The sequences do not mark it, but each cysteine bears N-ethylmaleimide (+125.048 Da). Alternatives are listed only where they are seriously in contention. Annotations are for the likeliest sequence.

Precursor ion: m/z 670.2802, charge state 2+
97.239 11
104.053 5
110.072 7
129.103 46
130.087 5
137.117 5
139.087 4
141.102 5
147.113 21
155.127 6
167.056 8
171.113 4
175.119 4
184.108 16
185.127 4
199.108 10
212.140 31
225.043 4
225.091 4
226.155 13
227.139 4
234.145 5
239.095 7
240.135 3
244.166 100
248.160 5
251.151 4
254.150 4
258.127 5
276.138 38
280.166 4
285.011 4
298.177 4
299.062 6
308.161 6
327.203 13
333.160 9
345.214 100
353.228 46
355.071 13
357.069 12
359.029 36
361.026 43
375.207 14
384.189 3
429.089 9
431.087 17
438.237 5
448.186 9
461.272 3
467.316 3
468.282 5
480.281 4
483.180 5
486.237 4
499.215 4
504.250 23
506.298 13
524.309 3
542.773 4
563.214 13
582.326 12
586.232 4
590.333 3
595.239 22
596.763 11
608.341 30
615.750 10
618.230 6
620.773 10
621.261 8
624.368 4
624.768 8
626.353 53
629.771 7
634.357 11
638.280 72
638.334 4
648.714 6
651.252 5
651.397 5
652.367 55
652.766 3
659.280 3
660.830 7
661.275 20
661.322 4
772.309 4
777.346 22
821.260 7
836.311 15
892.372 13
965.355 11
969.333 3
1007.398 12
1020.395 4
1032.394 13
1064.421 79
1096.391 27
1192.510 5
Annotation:
mz,ion
147.113,y1+
244.166,y2+
375.207,y3+
504.250,y4+
777.346,y7+
892.372,y8+
1007.398,y9+
1064.421,y10+
1192.510,y11+
596.763,y11++
276.138,b2+
333.160,b3+
448.186,b4+
563.214,b5+
836.311,b8+
965.355,b9+
483.180,b9++
1096.391,b10+
129.103,y1-H2O+
130.087,y1-NH3+
226.155,y2-H2O+
227.139,y2-NH3+
486.237,y4-H2O+
212.140,b2-CH4SO+
258.127,b2-H2O+
384.189,b4-CH4SO+
499.215,b5-CH4SO+
772.309,b8-CH4SO+
1032.394,b10-CH4SO+
638.280,parent-CH4SO++
661.275,parent-H2O++
104.053,immonium M
Interpretation: M(+15.99)KGDDGTDEMPK - 99%
Molecular formula: C52H86N14O23S2
Monoisotopic mass: 1338.5432 Da
Error: +2.0 ppm
Share of listed intensity explained: 46%
Bond coverage: 9 of 11
Source protein: procollagen-proline 4-dioxygenase (PH4alphaEFB, Q9VA69)
Precursor neutral mass: 1338.546 Da

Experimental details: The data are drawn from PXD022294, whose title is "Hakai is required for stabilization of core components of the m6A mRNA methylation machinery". This one is from Drosophila melanogaster. Sample details: strain: S2R+; material: cells; silac mix: Hakai knockdown (heavy) vs lacZ control knockdown (light), forward. Proteolytic enzyme: trypsin. Measured on Q Exactive Plus (HCD).